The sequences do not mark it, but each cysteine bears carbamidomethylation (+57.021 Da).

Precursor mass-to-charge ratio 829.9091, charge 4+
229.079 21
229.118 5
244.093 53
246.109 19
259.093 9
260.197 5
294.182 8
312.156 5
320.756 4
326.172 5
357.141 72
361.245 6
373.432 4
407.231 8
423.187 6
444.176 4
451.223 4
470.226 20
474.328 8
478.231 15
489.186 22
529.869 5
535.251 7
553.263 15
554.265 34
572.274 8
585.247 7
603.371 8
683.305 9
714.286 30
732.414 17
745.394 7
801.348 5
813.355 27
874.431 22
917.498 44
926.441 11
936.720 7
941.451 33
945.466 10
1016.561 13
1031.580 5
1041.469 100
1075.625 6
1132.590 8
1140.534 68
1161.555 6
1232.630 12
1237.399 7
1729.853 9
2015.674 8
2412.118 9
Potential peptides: {"TSCHVEVLDVPGPPEGPLEATDVNAEEITLK": "90%"}
Modified residues: only the fixed ones | Elemental formula: C143H230N36O52S | Theoretical neutral mass: 3315.6181 Da | Precursor mass error: -3.2 ppm | Explained intensity: 46% | Bonds covered: 14 of 30 | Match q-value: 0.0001 | Precursor neutral mass: 3315.607 Da
Fragment annotation:
229.079 21 ?
229.118 5 VE internal
244.093 53 ?
246.109 19 ?
259.093 9 EE internal
260.197 5 y2
294.182 8 ?
312.156 5 DVP internal
320.756 4 ?
326.172 5 ?
357.141 72 ?
361.245 6 y3
373.432 4 ?
407.231 8 ?
423.187 6 ?
444.176 4 ?
451.223 4 ?
470.226 20 ?
474.328 8 y4
478.231 15 PGPPE internal
489.186 22 ?
529.869 5 ?
535.251 7 PGPPEG internal
553.263 15 ?
554.265 34 ?
572.274 8 ?
585.247 7 b5
603.371 8 y5
683.305 9 ?
714.286 30 b6
732.414 17 y6
745.394 7 ?
801.348 5 ?
813.355 27 b7
874.431 22 ?
917.498 44 y8
926.441 11 b8
936.720 7 ?
941.451 33 ?
945.466 10 ?
1016.561 13 y9
1031.580 5 ?
1041.469 100 b9
1075.625 6 ?
1132.590 8 ?
1140.534 68 b10
1161.555 6 ?
1232.630 12 y11
1237.399 7 ?
1729.853 9 ?
2015.674 8 ?
2412.118 9 ?

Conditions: Material from Schistosoma mansoni was analysed. Sample conditions: material: esophageal fragment; time: adult, 45 days after mouse infection. Peptides were generated by digestion with trypsin.